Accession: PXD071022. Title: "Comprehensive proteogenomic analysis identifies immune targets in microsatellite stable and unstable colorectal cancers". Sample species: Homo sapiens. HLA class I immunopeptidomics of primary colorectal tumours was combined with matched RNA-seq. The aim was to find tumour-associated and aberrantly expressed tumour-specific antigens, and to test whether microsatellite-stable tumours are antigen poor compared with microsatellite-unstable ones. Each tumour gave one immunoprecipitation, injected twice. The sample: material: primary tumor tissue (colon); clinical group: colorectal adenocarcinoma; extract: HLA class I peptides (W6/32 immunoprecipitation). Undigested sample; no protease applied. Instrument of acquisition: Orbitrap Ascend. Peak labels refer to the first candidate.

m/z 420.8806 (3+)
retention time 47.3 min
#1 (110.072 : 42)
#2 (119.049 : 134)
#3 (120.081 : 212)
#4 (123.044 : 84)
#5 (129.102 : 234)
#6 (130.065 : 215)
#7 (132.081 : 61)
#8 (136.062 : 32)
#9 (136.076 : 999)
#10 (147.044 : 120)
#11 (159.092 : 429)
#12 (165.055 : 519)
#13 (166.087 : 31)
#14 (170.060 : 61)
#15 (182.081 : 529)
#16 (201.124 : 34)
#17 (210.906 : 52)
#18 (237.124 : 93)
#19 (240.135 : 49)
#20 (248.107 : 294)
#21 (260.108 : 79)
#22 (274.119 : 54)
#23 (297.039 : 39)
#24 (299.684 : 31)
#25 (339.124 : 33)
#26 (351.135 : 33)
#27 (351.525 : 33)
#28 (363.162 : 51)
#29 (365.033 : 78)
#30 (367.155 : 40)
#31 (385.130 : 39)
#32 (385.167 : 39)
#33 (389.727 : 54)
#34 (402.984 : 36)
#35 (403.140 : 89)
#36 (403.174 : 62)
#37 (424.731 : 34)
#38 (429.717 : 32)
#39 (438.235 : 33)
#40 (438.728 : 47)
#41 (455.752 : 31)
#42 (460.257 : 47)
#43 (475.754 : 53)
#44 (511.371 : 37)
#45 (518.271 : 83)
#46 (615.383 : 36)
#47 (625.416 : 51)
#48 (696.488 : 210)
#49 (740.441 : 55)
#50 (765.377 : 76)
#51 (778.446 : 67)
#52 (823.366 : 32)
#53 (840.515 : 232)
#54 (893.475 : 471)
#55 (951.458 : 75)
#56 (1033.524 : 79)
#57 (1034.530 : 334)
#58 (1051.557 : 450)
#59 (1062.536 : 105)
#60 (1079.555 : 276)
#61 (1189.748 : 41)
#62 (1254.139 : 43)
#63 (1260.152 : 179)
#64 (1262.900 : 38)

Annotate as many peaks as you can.
y1 (182.08); b2^2+ (129.10); b5 (615.38); b6 (778.45); b6^2+ (389.73); b7 (893.48); b8 (1079.56); b5-17^2+ (299.68); b7-18^2+ (438.24); b7-17^2+ (438.73); b8-17 (1062.54); a8 (1051.56); imm(Y) (136.08); imm(W) (159.09)

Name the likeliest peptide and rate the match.
KKKETYDWY, 0.99

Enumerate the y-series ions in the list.
y1.

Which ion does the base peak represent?
m/z 136.076 = imm(Y); the immonium ion of tyrosine.

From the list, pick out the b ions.
b2, b5, b6, b7 and b8.

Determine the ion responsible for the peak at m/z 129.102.
m/z 129.102: b2^2+, the first 2 residues (KK), charge 2+.